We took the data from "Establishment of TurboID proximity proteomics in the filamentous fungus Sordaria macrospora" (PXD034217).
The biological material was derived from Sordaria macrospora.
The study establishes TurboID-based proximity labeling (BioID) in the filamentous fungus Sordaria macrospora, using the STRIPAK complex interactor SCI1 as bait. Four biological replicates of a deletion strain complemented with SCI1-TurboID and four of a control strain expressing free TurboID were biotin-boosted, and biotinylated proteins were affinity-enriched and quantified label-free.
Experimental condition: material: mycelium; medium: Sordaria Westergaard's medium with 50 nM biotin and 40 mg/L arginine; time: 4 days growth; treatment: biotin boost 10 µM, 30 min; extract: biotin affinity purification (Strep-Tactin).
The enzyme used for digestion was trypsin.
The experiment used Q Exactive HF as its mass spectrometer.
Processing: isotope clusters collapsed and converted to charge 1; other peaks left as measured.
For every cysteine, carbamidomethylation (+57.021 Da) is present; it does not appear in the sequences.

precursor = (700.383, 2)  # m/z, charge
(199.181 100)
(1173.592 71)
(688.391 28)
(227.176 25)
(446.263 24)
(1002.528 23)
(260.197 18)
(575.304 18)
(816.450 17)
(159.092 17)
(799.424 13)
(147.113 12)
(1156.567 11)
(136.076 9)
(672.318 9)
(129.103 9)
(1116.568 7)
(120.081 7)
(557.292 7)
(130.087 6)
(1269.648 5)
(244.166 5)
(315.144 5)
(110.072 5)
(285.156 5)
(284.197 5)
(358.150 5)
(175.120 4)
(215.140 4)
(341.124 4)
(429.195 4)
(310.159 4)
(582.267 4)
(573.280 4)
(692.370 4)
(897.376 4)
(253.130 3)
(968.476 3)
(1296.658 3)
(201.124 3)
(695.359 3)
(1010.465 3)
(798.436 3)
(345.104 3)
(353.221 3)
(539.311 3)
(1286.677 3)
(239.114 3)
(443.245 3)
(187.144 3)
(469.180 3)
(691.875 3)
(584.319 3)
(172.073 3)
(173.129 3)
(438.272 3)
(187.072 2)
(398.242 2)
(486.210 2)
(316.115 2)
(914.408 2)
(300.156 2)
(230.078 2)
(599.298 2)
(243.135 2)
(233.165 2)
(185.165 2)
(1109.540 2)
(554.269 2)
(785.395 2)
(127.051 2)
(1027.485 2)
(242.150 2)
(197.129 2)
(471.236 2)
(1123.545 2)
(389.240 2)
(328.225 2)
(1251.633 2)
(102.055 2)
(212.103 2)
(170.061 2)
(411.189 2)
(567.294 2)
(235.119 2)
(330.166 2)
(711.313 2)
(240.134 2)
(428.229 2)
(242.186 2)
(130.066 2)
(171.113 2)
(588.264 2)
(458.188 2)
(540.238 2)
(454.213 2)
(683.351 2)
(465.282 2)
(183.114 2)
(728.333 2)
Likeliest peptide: LIGNWQLEGELK
Match probability: 99%
Elemental formula: C64H102N16O19
Matched intensity: 75%
Backbone bonds with an ion: 11 of 11
Source protein: BCAS2 protein (SMACR_03234, A0A8S8ZWN6)
Taxon: Sordaria macrospora
Observed mass: 1398.751 Da
Cleavage: one end was not made by the enzyme
Order not shown by the fragments: none
Interpreted peaks: 102.055 E immonium, 129.103 y1-18, 130.087 y1-17, 147.113 y1, 159.092 W immonium, 171.113 int IG, 172.073 int GN, 187.072 int EG, 199.181 a2, 215.140 int LE-28, 227.176 b2, 242.150 int QL, 242.186 y2-18, 243.135 int LE, 260.197 y2, 284.197 b3, 285.156 int IGN, 300.156 int LEG, 315.144 int WQ, 316.115 int EGE, 358.150 int GNW, 389.240 y3, 398.242 b4, 428.229 int WQL, 446.263 y4, 471.236 int IGNW, 486.210 int GNWQ, 557.292 y5-18, 567.294 b5-17, 575.304 y5, 584.319 b5, 688.391 y6, 691.875 p-17^2, 692.370 p-17^2 iso1, 695.359 b6-17, 798.436 y7-18, 799.424 y7-17, 816.450 y7, 1002.528 y8, 1116.568 y9, 1123.545 b10-17, 1156.567 y10-17, 1173.592 y10, 1269.648 y11-17, 1286.677 y11